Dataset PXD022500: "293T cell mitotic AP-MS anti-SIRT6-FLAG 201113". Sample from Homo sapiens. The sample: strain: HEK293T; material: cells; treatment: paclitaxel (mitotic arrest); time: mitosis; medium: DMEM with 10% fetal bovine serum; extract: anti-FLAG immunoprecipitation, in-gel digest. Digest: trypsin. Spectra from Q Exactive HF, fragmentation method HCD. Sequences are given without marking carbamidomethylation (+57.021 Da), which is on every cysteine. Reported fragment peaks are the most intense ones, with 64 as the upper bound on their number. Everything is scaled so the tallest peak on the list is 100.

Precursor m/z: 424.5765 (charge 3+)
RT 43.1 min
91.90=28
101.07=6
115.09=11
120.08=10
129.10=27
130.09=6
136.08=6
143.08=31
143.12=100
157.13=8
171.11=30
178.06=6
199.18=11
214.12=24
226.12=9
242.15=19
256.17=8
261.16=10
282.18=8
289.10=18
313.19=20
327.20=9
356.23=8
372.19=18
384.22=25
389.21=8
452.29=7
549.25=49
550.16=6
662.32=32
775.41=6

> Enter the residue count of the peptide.
The peptide has 12 residues.

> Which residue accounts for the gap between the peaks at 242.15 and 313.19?
Gap of 71.04 observed, consistent with residue mass 71.04 for alanine (A).

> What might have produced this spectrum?
GLAAALLLCQNK (prob. 0.99)

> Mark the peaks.
- 143.12: a_2
- 549.25: y_4
- 662.32: y_5
- 143.08: int. AA
- 171.11: b_2
- 129.10: y_1-H2O
- 384.22: b_5
- 214.12: int. AAA
- 313.19: b_4
- 242.15: b_3
- 289.10: int. CQ
- 372.19: y_3-NH3
- 115.09: int. AA-CO
- 261.16: y_2
- 327.20: int. LAAA
- 256.17: int. LAA
- 389.21: y_3
- 356.23: a_5
- 775.41: y_6
- 130.09: y_1-NH3
- 101.07: imm(Q)

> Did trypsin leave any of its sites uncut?
No.

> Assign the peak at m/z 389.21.
That's y_3 at m/z 389.21, in other words the last 3 residues (QNK), charge 1+.

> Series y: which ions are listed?
y2, y3, y4, y5 and y6.